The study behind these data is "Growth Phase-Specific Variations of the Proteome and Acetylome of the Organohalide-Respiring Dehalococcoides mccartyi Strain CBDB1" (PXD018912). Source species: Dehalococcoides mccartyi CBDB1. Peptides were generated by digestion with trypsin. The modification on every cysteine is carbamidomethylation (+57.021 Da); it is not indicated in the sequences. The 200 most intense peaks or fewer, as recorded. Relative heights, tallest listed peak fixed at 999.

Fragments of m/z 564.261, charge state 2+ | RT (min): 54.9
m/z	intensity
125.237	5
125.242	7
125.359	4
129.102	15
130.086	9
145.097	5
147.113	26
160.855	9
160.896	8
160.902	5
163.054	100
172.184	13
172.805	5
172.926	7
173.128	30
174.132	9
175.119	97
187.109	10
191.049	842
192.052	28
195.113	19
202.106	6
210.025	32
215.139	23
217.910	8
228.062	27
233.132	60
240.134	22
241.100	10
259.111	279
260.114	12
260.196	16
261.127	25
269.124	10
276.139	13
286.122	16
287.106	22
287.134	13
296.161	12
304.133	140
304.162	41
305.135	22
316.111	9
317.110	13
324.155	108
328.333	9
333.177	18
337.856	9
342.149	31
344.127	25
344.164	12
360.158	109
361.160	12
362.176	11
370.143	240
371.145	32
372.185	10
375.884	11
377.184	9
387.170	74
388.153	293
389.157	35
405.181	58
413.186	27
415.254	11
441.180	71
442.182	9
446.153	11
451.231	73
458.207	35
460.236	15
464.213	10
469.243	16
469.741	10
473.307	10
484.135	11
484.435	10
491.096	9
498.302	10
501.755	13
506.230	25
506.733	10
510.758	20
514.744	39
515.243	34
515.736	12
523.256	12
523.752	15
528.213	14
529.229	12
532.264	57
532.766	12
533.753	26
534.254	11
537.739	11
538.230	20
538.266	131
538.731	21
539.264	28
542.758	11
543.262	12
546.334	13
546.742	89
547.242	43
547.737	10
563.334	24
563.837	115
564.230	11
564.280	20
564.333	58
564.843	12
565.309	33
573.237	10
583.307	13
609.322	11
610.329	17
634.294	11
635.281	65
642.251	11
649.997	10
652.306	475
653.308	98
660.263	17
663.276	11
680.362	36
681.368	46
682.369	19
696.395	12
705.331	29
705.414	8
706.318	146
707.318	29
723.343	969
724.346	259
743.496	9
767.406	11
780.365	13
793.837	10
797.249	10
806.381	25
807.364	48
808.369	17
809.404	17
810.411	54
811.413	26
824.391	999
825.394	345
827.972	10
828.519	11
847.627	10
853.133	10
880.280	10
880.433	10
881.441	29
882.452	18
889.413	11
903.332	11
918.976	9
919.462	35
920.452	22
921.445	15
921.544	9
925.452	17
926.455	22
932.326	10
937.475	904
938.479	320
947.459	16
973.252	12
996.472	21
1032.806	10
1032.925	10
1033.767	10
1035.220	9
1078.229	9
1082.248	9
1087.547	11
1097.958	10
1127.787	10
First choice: (carb)-M(ox)ITANSFER (fairly confident, 90%)
PTMs: carbamylation on the N-terminus and oxidation on M1
Matched intensity: 67%
Backbone bonds with an ion: 8 of 8
Protein match: Polyribonucleotide nucleotidyltransferase (pnp, Q3ZXV6)
Location: 1-9
Taxon: Dehalococcoides mccartyi
Precursor neutral mass: 1126.507 Da
Order taken from the database: none
Peak annotations: 163.054 a1, 175.119 y1, 191.049 b1, 192.052 b1 iso1, 215.139 int. IT, 240.134 b2-CH4SO, 276.139 a2, 286.122 b2-H2O, 287.134 y2-NH3, 304.133 b2, 304.162 y2, 305.135 b2 iso1, 362.176 y6^2, 377.184 a3, 387.170 b3-H2O, 405.181 b3, 451.231 y3, 458.207 b4-H2O, 460.236 y8-H2O^2, 469.243 y8^2, 469.741 y8^2 iso1, 532.264 prec-CH4SO^2, 532.766 prec-CH4SO^2 iso1, 538.266 y4, 539.264 y4 iso1, 573.237 b5-NH3, 634.294 y5-H2O, 635.281 y5-NH3, 652.306 y5, 653.308 y5 iso1, 660.263 b6-NH3, 705.331 y6-H2O, 706.318 y6-NH3, 707.318 y6-NH3 iso1, 723.343 y6, 724.346 y6 iso1, 806.381 y7-H2O, 807.364 y7-NH3, 808.369 y7-NH3 iso1, 824.391 y7, 825.394 y7 iso1, 919.462 y8-H2O, 920.452 y8-NH3, 937.475 y8, 938.479 y8 iso1